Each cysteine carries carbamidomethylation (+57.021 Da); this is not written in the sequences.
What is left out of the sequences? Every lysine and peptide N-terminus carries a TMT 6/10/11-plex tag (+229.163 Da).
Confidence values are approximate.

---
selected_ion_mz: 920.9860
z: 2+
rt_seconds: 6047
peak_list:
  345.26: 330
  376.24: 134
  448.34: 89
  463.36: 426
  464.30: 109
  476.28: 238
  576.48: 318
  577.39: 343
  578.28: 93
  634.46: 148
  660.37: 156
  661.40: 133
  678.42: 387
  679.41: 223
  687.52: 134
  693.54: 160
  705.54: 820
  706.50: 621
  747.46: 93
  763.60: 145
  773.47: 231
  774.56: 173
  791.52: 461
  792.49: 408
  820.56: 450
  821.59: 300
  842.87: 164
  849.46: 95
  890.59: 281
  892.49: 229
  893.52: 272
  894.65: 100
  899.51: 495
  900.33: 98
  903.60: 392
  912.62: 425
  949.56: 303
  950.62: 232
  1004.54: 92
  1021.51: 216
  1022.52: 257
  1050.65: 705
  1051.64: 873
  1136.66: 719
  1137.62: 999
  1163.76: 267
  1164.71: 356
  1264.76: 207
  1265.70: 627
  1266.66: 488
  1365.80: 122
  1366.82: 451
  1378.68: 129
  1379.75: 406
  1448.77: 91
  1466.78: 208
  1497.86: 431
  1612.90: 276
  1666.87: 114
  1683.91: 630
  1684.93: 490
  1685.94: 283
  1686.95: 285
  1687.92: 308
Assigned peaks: 376.24 (y1), 463.36 (y2), 576.48 (y3), 705.54 (y4), 820.56 (y5), 949.56 (y6), 1050.65 (y7), 1163.76 (y8), 1264.76 (y9), 1365.80 (y10), 345.26 (b1), 476.28 (b2), 577.39 (b3), 678.42 (b4), 791.52 (b5), 892.49 (b6), 1021.51 (b7), 1136.66 (b8), 1265.70 (b9), 1378.68 (b10), 687.52 (y4-H2O), 660.37 (b4-H2O), 773.47 (b5-H2O), 448.34 (a2), 763.60 (a5), 464.30 (y2 iso1), 578.28 (b3 iso1), 679.41 (b4 iso1), 821.59 (y5 iso1), 950.62 (y6 iso1), 1266.66 (b9 iso1)
Best candidate: DMTTITEDEISK
Estimated probability: 99%
Next best: none close
Elemental formula: C72[13C]8H135N15[15N]2O29S
Theoretical neutral mass: 1839.9541 Da
Backbone bonds with an ion: 11 of 11
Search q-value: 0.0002
From protein: Splicing factor Cactin (CACTIN, Q8WUQ7)
Location: 365-376
Stretches of unproven order: none

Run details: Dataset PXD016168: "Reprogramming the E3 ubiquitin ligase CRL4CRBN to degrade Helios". The sample material stems from Homo sapiens. Conditions of this sample: run type: fraction series; strain: Jurkat; material: cells; health: T-cell acute lymphoblastic leukemia cell line; time: 4 hours; tmt channels: vehicle (DMSO) x3, ALV1 1 µM, ALV2 1 µM; fraction: 20. Proteolysis: trypsin. Instrument: Orbitrap Fusion Lumos, CID. Fragments were measured at unit resolution, so match them within 0.5 m/z.